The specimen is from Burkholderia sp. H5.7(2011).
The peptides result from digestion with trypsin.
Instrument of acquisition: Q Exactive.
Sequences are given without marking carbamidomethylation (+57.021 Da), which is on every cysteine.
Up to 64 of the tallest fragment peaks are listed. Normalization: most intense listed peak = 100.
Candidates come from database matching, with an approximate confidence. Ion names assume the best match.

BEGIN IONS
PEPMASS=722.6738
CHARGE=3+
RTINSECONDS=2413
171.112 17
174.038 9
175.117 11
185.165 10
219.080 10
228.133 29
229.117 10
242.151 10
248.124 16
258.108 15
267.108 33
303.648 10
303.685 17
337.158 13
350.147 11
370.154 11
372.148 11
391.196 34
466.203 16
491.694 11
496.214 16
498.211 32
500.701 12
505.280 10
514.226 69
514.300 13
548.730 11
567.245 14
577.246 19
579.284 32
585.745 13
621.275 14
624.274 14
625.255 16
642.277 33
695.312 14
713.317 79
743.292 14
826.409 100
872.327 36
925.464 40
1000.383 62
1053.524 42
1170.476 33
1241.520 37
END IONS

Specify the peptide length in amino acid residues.
The peptide is 19 residues long.

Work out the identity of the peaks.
{"LG internal": 171.112, "GAV internal": 228.133, "QL internal": 242.151, "y2": 248.124, "EQ internal": 258.108, "HE internal": 267.108, "AQH internal": 337.158, "b3": 370.154, "b6 2+": 372.148, "AQHE internal": 466.203, "b8-H2O 2+": 491.694, "y4-H2O": 496.214, "b4": 498.211, "b8 2+": 500.701, "y4": 514.226, "b9-NH3 2+": 548.730, "b10-NH3 2+": 577.246, "b10 2+": 585.745, "b11 2+": 621.275, "y5-H2O": 624.274, "y5-NH3": 625.255, "y5": 642.277, "y6-H2O": 695.312, "y6": 713.317, "b6": 743.292, "y7": 826.409, "b7": 872.327, "y8": 925.464, "b8": 1000.383, "y10": 1053.524, "b10": 1170.476, "b11": 1241.520}

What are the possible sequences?
TMHQMNEQLGAVLAQHETQ [confident]

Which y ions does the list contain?
y2, y4, y5, y6, y7, y8 and y10.

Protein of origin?
Cell division protein ZapA (DM43_5277, A0A095EW07, Burkholderia cepacia), residues 86 to 104; the same sequence is also encoded elsewhere (other genes: 1).